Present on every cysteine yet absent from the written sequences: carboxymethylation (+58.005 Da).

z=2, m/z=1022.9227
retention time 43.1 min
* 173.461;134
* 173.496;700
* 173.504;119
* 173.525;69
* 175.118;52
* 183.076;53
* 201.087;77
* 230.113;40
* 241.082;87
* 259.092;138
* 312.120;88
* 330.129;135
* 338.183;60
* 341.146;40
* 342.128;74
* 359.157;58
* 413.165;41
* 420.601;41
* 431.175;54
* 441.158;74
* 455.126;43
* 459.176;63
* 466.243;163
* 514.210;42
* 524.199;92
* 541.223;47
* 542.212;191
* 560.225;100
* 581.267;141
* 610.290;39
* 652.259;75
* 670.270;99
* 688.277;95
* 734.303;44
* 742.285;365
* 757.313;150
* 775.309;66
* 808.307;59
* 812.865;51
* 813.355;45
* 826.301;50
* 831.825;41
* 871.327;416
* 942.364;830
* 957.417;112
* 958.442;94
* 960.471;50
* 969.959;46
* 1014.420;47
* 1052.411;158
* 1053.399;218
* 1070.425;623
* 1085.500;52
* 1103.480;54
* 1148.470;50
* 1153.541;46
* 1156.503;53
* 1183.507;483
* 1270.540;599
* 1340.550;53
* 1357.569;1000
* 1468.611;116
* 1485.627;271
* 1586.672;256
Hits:
* EAEETQSSLQAECDQYR (firm)
Chemical formula: C81H125N23O37S
Calculated mass: 2043.8327 Da
Explained intensity: 77%
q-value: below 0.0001
Marked peaks:
y1: 175.118
b2-H2O: 183.076
b2: 201.087
internal TQ: 230.113
internal EE-H2O: 241.082
internal EE: 259.092
b3-H2O: 312.120
b3: 330.129
y2: 338.183
internal ETQ-H2O: 341.146
internal ETQ: 359.157
a4: 431.175
b4-H2O: 441.158
b4: 459.176
y3: 466.243
b5-H2O: 542.212
b5: 560.225
y4: 581.267
b6-H2O: 670.270
b6: 688.277
y12-H2O(2+): 734.303
y5: 742.285
b7: 775.309
y6: 871.327
y7: 942.364
b9-H2O: 957.417
prec-NH3(2+): 1014.420
y8-H2O: 1052.411
y8-NH3: 1053.399
y8: 1070.425
b10: 1103.480
b11-H2O: 1156.503
y9: 1183.507
y10: 1270.540
y11-NH3: 1340.550
y11: 1357.569
y12-NH3: 1468.611
y12: 1485.627
y13: 1586.672

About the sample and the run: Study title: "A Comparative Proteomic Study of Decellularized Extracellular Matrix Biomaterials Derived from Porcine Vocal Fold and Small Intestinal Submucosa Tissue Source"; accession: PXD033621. Source organism: Sus scrofa. Conditions of this sample: material: vocal fold; treatment: decellularized. The digesting enzyme was trypsin. The mass spectrometer used for acquisition was Orbitrap Fusion.